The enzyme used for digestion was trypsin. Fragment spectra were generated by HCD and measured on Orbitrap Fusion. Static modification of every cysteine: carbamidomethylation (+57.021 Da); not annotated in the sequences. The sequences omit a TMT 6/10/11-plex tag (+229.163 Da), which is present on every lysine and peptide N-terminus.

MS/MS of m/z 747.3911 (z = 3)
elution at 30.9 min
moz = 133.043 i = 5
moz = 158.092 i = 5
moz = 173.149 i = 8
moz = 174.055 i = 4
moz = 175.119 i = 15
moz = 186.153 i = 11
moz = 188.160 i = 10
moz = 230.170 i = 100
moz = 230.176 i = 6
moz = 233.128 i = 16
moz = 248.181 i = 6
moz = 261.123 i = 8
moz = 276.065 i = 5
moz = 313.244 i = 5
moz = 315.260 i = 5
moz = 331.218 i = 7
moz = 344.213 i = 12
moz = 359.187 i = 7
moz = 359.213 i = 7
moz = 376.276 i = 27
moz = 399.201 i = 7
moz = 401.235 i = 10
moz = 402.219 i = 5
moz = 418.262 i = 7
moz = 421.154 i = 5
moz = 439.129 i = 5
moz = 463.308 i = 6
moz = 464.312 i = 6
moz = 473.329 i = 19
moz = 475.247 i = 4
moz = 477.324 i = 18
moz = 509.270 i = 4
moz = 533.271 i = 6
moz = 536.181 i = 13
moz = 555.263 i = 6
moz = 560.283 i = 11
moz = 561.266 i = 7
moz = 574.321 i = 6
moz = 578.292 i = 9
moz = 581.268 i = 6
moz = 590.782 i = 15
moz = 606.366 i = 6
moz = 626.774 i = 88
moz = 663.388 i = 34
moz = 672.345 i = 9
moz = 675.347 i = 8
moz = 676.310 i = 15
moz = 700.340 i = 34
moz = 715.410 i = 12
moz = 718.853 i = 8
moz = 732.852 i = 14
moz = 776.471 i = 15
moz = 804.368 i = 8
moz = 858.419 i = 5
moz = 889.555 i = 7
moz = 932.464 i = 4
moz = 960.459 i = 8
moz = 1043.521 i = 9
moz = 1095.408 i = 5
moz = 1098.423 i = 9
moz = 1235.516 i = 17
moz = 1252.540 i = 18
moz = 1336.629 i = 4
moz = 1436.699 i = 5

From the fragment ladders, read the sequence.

Since the precursor at m/z 747.3911 has charge 3+, its neutral mass is 2239.151 Da.

y ladder as read from the C-terminus, with water plus a proton (19.018) as the base:
y1 376.276: +357.258 = K(+229.16)
y2 477.324: +101.048 = T
y3 606.366: +129.042 = E
y4 663.388: +57.022 = G
y5 776.471: +113.083 = L/I
y6 889.555: +113.084 = L/I
Last y ion to MH+: 1350.60 = a stretch that the mass alone does not identify

b series, read from the N-terminus, beginning at a proton (1.007):
b1 344.213: +343.206 = N with the terminal +229.16
b2 401.235: +57.022 = G
b3 561.266: +160.031 = C(+57.02)
b? 1252.540: +691.274 = a stretch that the mass alone does not identify

Given the precursor mass, the b ion at 1252.540 and the y ion at 889.555 break bonds that are 99.07 apart: V

Putting the steps together: NGC{691.274}VLLGETK. This is not a full sequence. L = Leu or Ile.

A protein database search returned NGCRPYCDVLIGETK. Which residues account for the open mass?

RPYC(cam)D weighs 691.275, for the gap of 691.274.
Whole peptide: calculated 2239.150 Da, measured 2239.151.

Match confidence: 99%
Ion assignments:
376.276  y1
477.324  y2
606.366  y3
663.388  y4
776.471  y5
889.555  y6
344.213  b1
401.235  b2
561.266  b3
359.187  b4(2+)
1252.540  b8
626.774  b8(2+)
676.310  b9(2+)
732.852  b10(2+)
700.340  b4-17
399.201  b5-17(2+)
960.459  b6-17
1235.516  b8-17
533.271  a3
233.128  int(PY-28)
261.123  int(PY)
276.065  int(CD)
421.154  int(PYC)
439.129  int(YCD)
536.181  int(PYCD)
133.043  C(cam) immonium
230.170  tag ion